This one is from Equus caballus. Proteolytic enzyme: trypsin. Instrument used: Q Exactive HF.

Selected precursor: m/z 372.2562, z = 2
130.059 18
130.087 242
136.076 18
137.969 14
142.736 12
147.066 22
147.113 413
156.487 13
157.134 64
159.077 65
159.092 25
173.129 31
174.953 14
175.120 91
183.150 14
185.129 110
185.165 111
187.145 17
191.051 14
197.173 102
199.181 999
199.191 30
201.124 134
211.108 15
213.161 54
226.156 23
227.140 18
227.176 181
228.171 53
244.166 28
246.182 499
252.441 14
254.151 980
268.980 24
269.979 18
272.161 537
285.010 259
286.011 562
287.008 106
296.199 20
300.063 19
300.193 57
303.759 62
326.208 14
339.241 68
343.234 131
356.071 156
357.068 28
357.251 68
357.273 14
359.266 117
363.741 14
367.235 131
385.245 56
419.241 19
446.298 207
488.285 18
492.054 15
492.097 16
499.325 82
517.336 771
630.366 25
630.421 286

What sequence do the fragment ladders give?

The neutral mass of the precursor (m/z 372.2562, 2+) is 742.498 Da.

y series, C-terminal end first, starting from the mass of water plus a proton (19.018):
y1 147.113: +128.095 = K
y2 246.182: +99.069 = V
y3 359.266: +113.084 = L/I
y4 446.298: +87.032 = S
y5 517.336: +71.038 = A
y6 630.421: +113.085 = L/I
How far from the last y ion to MH+? 113.08 = L/I

Here is the b series, read from the N-terminus and starting from a proton (1.007):
b2 227.176: +226.169 = maybe L/I + L/I
b4 385.245: +158.069 = maybe A + S, or G + T; order not shown
Difference between MH+ less water and the last b ion: 340.25 = an open gap

The matched sequence, LLASLVK, has a theoretical mass of 742.495 Da. These steps cannot tell L from I.

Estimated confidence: confident, 99%
Interpreted peaks: 199.18 a2; 254.15 internal-LAS-H2O; 517.34 y5; 272.16 internal-LAS; 246.18 y2; 147.11 y1; 630.42 y6; 130.09 y1-NH3; 446.30 y4; 227.18 b2; 201.12 internal-SL; 367.24 b4-H2O; 359.27 y3; 185.17 internal-LV-CO; 185.13 internal-LA; 499.33 y5-H2O; 357.25 a4; 159.08 internal-AS; 157.13 internal-LA-CO; 300.19 internal-SLV; 385.25 b4; 213.16 internal-LV; 228.17 y2-H2O; 173.13 internal-SL-CO; 363.74 p-NH3++